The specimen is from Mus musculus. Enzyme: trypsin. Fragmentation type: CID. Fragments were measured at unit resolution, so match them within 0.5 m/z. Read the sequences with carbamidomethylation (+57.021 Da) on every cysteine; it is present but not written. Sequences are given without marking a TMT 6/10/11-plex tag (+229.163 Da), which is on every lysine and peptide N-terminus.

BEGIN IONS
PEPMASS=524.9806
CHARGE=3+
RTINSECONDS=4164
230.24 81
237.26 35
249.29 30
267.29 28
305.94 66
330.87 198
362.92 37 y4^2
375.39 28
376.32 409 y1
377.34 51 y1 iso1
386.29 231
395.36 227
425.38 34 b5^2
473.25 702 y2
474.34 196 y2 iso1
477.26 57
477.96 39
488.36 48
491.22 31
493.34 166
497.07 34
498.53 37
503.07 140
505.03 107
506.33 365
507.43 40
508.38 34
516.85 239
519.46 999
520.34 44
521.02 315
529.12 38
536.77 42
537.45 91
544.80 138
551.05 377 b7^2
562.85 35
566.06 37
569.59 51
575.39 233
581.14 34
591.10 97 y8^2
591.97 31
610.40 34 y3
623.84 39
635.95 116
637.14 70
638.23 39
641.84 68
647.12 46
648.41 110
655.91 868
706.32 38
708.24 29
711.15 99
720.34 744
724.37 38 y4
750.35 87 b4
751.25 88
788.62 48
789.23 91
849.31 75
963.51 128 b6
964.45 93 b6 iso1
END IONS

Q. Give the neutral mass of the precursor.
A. Taking the proton mass 1.00728 off the m/z and then multiplying by 3 gives 1571.920 Da.

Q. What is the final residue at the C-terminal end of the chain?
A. Lysine, symbol K.

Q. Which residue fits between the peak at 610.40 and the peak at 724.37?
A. The difference is 113.97, which corresponds to asparagine (N), residue mass 114.04.

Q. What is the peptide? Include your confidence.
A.
  YPFIVNHPK, 0.99

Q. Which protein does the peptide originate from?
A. Double-stranded RNA-specific adenosine deaminase (Adar, Q99MU3), residues 1046 to 1054.

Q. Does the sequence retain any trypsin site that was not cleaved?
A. The peptide contains none.